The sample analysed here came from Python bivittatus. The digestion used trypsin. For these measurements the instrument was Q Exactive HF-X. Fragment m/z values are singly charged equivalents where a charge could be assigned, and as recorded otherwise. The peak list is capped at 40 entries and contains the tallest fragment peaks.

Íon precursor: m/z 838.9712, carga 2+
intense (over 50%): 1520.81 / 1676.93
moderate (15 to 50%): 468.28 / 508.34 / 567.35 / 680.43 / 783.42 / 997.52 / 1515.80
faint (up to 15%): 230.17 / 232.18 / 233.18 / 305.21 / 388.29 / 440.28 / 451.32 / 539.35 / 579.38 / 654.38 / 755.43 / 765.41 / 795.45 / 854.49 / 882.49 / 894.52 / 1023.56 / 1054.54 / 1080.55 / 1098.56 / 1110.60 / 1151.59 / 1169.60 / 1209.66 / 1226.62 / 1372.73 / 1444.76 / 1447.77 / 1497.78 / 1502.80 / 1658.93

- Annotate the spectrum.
  y1 +K[TMTpro] (451.32), y2 +G (508.34), y3 +A (579.38), y4 +T (680.43), y5 +D (795.45), y6 +V (894.52), y7 +E (1023.56), y8 +S (1110.60), y9 +V (1209.66), b1 +[TMTpro]-Y (468.28), b2 +V (567.35), b3 +S (654.38), b4 +E (783.42), b5 +V (882.49), b6 +D (997.52), b7 +T (1098.56), b8 +A (1169.60), b9 +G (1226.62), b4-H2O (765.41), b7-H2O (1080.55), b8-H2O (1151.59), a1 (440.28), a2 (539.35), a4 (755.43), a5 (854.49), p (1676.93), intact tag (305.21)

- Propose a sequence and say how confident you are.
  [TMTpro]-YVSEVDTAGK[TMTpro]
How sure: 99%
Competing matches: -

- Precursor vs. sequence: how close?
  Calculated m/z: 838.9712; error: 0.0 ppm.